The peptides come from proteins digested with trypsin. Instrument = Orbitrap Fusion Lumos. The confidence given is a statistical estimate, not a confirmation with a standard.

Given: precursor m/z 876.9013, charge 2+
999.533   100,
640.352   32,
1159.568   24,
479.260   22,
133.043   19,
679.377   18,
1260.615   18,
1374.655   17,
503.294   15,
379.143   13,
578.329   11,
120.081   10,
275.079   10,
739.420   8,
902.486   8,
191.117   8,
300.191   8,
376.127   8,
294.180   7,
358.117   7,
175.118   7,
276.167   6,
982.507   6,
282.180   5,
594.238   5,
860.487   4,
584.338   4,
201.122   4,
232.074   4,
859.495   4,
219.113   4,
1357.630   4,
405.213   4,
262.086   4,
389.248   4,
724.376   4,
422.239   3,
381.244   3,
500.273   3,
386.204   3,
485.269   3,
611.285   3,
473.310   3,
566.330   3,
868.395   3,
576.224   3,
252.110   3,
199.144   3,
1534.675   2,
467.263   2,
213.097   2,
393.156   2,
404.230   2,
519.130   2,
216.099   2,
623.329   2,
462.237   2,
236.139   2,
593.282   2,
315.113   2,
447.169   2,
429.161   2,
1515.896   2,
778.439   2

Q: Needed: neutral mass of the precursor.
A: 1751.788 Da, i.e. (m/z − 1.00728) × 2.

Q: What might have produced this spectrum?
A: FAC[Carbamidomethyl]NTC[Carbamidomethyl]PYVHNITR
Assignment confidence: 99%
Could also be: n/a

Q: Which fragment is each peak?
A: y1+ (175.12) | y2+ (276.17) | y3+ (389.25) | y4+ (503.29) | y5+ (640.35) | y6+ (739.42) | y7+ (902.49) | y8+ (999.53) | y8++ (500.27) | y9+ (1159.57) | y10+ (1260.62) | y11+ (1374.66) | y12+ (1534.68) | b2+ (219.11) | b3+ (379.14) | b5+ (594.24) | y5-NH3+ (623.33) | y8-NH3+ (982.51) | y11-NH3+ (1357.63) | b5-H2O+ (576.22) | a2+ (191.12) | precursor-NH3++ (868.40) | int NT (216.10) | int AC[Carbamidomethyl] (232.07) | int HN (252.11) | int TC[Carbamidomethyl] (262.09) | int C[Carbamidomethyl]N (275.08) | int C[Carbamidomethyl]NT-H2O (358.12) | int C[Carbamidomethyl]NT (376.13) | int PYVHNI (724.38) | immonium F (120.08) | immonium C(cam) (133.04)

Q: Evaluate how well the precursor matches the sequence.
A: m/z calculated: 876.9009. Resulting error: +0.5 ppm.

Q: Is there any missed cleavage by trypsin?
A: None present.

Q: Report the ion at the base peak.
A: m/z 999.533 is identified as y8+, representing the last 8 residues (PYVHNITR), charge 1+.

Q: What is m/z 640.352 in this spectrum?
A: The ion y5+ accounts for m/z 640.352: the last 5 residues (HNITR), charge 1+.